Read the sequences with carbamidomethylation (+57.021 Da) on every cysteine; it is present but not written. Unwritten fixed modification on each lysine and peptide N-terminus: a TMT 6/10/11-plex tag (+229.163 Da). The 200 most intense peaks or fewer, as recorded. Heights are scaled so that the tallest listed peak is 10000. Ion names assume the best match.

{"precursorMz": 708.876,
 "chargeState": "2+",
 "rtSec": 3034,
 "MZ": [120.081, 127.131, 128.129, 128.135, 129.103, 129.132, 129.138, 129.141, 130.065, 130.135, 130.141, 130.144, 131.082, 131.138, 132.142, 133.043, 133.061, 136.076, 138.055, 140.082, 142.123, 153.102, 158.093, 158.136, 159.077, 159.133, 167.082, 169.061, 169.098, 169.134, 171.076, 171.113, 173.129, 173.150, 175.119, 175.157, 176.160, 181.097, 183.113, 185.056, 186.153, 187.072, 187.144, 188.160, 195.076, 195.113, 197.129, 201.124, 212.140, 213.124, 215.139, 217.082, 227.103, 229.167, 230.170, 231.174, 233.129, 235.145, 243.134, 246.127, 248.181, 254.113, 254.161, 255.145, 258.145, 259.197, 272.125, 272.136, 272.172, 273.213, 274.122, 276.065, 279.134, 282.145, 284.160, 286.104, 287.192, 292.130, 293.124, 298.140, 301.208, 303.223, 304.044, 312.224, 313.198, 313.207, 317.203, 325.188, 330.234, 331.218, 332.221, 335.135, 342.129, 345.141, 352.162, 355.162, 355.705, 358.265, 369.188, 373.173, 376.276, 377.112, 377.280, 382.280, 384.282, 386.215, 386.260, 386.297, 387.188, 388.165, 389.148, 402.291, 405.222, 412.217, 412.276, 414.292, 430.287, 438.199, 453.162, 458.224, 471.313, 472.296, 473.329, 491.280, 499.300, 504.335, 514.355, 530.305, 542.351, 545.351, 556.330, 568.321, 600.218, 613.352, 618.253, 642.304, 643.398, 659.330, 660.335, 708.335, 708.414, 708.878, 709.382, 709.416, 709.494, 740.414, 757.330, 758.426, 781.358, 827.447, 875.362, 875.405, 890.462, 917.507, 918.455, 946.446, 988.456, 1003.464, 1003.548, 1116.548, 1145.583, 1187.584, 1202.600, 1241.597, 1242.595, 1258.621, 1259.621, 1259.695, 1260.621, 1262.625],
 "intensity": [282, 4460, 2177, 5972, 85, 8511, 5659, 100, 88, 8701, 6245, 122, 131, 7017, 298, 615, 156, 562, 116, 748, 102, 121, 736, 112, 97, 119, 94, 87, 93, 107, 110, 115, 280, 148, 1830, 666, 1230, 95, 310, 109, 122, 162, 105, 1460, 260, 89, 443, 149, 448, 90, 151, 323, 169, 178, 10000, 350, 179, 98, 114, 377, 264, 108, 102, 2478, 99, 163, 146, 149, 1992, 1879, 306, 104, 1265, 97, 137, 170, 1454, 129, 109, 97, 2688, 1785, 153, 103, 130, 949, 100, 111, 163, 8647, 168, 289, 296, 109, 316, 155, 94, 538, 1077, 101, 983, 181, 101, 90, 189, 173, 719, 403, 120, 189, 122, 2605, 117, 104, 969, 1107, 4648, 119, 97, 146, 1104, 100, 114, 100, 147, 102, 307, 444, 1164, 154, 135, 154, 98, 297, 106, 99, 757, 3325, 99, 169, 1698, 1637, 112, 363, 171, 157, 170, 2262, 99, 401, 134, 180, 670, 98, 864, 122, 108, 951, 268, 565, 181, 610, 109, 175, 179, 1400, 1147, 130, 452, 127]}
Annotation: reporter (127.131) | reporter (128.129) | reporter (128.135) | reporter (129.132) | reporter (129.138) | reporter (129.141) | reporter (130.135) | reporter (130.141) | reporter (130.144) | reporter (131.138) | reporter isotope (132.142) | imm C(cam) (133.043) | y1-NH3 (158.093) | y1 (175.119) | intact tag (230.170) | intact tag isotope (231.174) | y2-H2O (254.161) | y2-NH3 (255.145) | y2 (272.172) | a1 (273.213) | b1 (301.208) | int(LNP) (325.188) | int(GATD) (345.141) | y3-NH3 (369.188) | int(TDC) (377.112) | y3 (386.215) | a2 (386.297) | int(CLN) (388.165) | int(DCL) (389.148) | b2 (414.292) | b3 (471.313) | y4 (499.300) | a4 (514.355) | b4 (542.351) | y5-NH3 (642.304) | b5 (643.398) | y5 (659.330) | y5 isotope (660.335) | p++ (708.878) | p++ isotope (709.382) | b6-H2O (740.414) | y6-NH3 (757.330) | b6 (758.426) | y7 (875.405) | a7 (890.462) | b7 (918.455) | y8 (946.446) | y9 (1003.464) | y10 (1116.548) | b9 (1145.583)
Rank 1: ALGATDCLNPR
Chance of being right: 99%
Modifications: only the fixed ones
Formula: C56[13C]4H102N17[15N]O19S
Intensity explained: 64%
From protein: All-trans-retinol dehydrogenase [NAD(+)] ADH4 (Adh4, Q9QYY9)
Location: 239-249
Measured neutral mass: 1415.737 Da
Order not fixed by the main ion series: none

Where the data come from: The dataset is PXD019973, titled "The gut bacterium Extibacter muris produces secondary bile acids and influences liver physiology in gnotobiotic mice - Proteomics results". The specimen is from Mus musculus. Sample conditions: material: liver. Enzymatic digestion was performed using trypsin. Recorded on Q Exactive HF.